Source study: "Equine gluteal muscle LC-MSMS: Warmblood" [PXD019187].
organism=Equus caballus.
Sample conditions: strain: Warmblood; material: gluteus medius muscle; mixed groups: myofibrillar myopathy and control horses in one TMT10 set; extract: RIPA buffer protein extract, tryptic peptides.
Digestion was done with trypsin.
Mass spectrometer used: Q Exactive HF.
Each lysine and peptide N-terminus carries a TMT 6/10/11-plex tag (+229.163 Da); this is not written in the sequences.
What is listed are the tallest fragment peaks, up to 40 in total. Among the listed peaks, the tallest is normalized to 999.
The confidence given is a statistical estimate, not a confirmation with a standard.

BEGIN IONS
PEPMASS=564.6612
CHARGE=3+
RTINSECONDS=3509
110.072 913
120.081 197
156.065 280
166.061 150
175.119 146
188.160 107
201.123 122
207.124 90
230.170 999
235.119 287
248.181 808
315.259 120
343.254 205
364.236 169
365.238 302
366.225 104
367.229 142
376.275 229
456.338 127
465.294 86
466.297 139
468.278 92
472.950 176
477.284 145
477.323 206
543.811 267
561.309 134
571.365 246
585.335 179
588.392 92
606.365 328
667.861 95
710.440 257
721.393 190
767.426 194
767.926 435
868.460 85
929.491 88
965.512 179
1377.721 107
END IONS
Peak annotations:
immonium F 120.081
intact tag 230.170
a1 315.259
b1 343.254
b4++ 364.236
y1 376.275
b2 456.338
y2 477.323
b7++ 543.811
y7++ 561.309
b3 571.365
y3 606.365
b4-NH3 710.440
y4 721.393
y5 868.460
y6 965.512
First choice: ILDRPFDETK [very high]
Elemental formula: C71[13C]8H128N16[15N]2O22
Theoretical neutral mass: 1690.9660 Da
Matched intensity: 43%
Backbone bonds with an ion: 9 of 9
Source protein: Cardiomyopathy-associated protein 5 (CMYA5, A0A3Q2HGQ7)
Protein positions: 3028-3037
Measured neutral mass: 1690.962 Da